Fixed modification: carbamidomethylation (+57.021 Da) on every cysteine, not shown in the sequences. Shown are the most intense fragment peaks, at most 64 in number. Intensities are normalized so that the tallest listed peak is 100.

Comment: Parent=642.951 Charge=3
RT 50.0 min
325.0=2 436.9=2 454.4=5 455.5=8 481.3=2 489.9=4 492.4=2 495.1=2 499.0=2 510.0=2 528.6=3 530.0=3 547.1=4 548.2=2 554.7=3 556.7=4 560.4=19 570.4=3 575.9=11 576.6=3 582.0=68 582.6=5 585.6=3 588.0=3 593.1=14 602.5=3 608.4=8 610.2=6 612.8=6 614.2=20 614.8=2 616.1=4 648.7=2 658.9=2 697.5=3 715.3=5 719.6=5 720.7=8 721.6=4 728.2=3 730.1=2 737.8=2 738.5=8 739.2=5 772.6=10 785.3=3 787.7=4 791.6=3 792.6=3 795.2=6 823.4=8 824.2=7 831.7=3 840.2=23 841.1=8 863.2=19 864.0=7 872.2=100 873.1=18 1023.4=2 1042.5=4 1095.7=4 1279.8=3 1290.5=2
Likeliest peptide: SPPGLCNM[Oxidation]YQDGHHAAR [0.99]
Modified residues: oxidation on M8
Calculated monoisotopic mass: 1925.8261 Da
Share of listed intensity explained: 48%
Stretches of unproven order: C6-D11, G12-H13, H14-R17
Peaks accounted for:
325.0=2(none) 436.9=2(none) 454.4=5(y4) 455.5=8(none) 481.3=2(none) 489.9=4(none) 492.4=2(none) 495.1=2(none) 499.0=2(none) 510.0=2(none) 528.6=3(none) 530.0=3(none) 547.1=4(none) 548.2=2(none) 554.7=3(none) 556.7=4(none) 560.4=19(none) 570.4=3(none) 575.9=11(y15-H2O(3+)) 576.6=3(none) 582.0=68(y15(3+)) 582.6=5(none) 585.6=3(none) 588.0=3(none) 593.1=14(none) 602.5=3(none) 608.4=8(none) 610.2=6(none) 612.8=6(none) 614.2=20(y16(3+)) 614.8=2(none) 616.1=4(none) 648.7=2(y6) 658.9=2(none) 697.5=3(none) 715.3=5(none) 719.6=5(none) 720.7=8(none) 721.6=4(none) 728.2=3(none) 730.1=2(none) 737.8=2(none) 738.5=8(y12(2+)) 739.2=5(none) 772.6=10(none) 785.3=3(none) 787.7=4(none) 791.6=3(none) 792.6=3(none) 795.2=6(y13(2+)) 823.4=8(y14(2+)) 824.2=7(none) 831.7=3(none) 840.2=23(none) 841.1=8(none) 863.2=19(y15-H2O(2+)) 864.0=7(none) 872.2=100(y15(2+)) 873.1=18(none) 1023.4=2(none) 1042.5=4(none) 1095.7=4(none) 1279.8=3(b11) 1290.5=2(none)

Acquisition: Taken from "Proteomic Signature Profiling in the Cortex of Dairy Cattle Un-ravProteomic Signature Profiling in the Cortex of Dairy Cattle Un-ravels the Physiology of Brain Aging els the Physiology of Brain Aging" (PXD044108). The sample was obtained from Bos taurus. Sample conditions: material: brain cortex; health: healthy; treatment: adult (7-12 years). For digestion, trypsin was used. The fragmentation method was CID, and the measurements were made on LTQ Orbitrap. Low-resolution MS/MS; allow 0.5 m/z on fragment masses.